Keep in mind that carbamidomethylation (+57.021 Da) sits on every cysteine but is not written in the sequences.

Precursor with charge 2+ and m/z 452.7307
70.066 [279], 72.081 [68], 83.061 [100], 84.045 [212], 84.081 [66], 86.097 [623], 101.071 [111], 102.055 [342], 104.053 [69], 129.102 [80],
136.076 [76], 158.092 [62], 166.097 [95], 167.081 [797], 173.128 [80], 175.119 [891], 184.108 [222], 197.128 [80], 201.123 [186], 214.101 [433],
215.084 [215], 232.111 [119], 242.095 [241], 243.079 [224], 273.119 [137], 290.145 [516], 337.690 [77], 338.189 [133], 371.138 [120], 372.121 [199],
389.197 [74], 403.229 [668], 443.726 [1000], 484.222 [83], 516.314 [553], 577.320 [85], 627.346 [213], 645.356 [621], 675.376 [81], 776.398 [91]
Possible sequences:
1. QMELIDR (99%)
Modifications: none
Molecular formula: C37H65N11O13S
Precursor mass error: -1.7 ppm
Intensity explained: 69%
Backbone bonds with an ion: 6 of 6
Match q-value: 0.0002
Taxon: Segatella baroniae
Observed mass: 903.447 Da
Assignments: {"E-H2O immonium": 84.045, "L/I immonium": 86.097, "a1": 101.071, "E immonium": 102.055, "M immonium": 104.053, "y1-NH3": 158.092, "y1": 175.119, "a2": 232.111, "b2-H2O": 242.095, "b2-NH3": 243.079, "y2-NH3": 273.119, "y2": 290.145, "b3-H2O": 371.138, "b3-NH3": 372.121, "y3": 403.229, "precursor-H2O^2": 443.726, "b4-H2O": 484.222, "y4": 516.314, "y5-H2O": 627.346, "y5": 645.356, "y6": 776.398}

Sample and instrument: The biological material was derived from Segatella baroniae B14. Recorded for this sample: strain: B14; material: cells; medium: M2-B. The sample was digested using trypsin. The fragmentation method was HCD, and the measurements were made on Q Exactive HF.